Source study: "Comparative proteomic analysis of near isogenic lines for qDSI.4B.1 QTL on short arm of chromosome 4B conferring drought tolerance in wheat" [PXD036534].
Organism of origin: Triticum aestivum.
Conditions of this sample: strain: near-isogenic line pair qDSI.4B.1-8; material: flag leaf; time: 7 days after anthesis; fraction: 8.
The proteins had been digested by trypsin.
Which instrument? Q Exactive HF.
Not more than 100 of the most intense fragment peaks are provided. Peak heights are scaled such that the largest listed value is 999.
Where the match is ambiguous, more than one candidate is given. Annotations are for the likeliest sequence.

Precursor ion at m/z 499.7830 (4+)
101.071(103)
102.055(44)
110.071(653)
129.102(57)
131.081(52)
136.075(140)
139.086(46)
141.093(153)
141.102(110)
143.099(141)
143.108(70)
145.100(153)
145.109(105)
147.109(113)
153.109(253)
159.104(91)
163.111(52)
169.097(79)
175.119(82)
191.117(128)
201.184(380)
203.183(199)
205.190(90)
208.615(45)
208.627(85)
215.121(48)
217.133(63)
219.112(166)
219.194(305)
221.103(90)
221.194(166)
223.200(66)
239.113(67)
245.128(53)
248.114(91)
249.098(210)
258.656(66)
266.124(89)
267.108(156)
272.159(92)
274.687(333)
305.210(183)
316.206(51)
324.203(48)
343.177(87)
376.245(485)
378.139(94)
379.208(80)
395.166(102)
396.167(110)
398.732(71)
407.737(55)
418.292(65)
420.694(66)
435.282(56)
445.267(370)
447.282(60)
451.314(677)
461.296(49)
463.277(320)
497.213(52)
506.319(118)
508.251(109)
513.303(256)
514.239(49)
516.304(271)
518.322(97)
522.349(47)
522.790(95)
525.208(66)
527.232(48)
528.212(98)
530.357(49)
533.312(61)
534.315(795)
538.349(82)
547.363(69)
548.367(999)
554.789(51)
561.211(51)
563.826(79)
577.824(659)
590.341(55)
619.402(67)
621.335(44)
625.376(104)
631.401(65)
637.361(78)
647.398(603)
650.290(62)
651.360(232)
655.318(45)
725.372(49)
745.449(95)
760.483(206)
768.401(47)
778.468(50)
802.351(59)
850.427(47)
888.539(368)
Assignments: 451.314 y1 +K[iTRAQ8plex]; 548.367 y2 +P; 274.687 y2^2; 554.789 y6^2; 376.245 b1 +[iTRAQ8plex]-A; 463.277 b2 +S; 534.315 b3 +A; 647.398 b4 +L; 760.483 b5 +I; 888.539 b6 +Q; 513.303 b7^2 +H; 577.824 b8^2 +E; 651.360 b9^2 +F; 530.357 y2-H2O; 631.401 y3-CH4SO; 778.468 y4-CH4SO; 522.790 y6-CH4SO^2; 445.267 b2-H2O; 516.304 b3-H2O; 435.282 a2; 506.319 a3; 619.402 a4; 239.113 internal HE-CO; 249.098 internal HE-H2O; 266.124 internal QH; 267.108 internal HE; 272.159 internal SAL; 379.208 internal IQH; 395.166 internal QHE; 508.251 internal IQHE; 561.211 internal HEFM[Oxidation]; 101.071 imm Q; 102.055 imm E; 110.071 imm H; 305.210 tag ion
Top hit: [iTRAQ8plex]-ASALIQHEFM[Oxidation]PK[iTRAQ8plex]
Estimated confidence: very strong
Molecular formula: C76[13C]14H146N22[15N]2O24S
Calculated monoisotopic mass: 1995.1073 Da
Share of listed intensity explained: 60%
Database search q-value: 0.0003
Precursor neutral mass: 1995.103 Da
Order taken from the database: none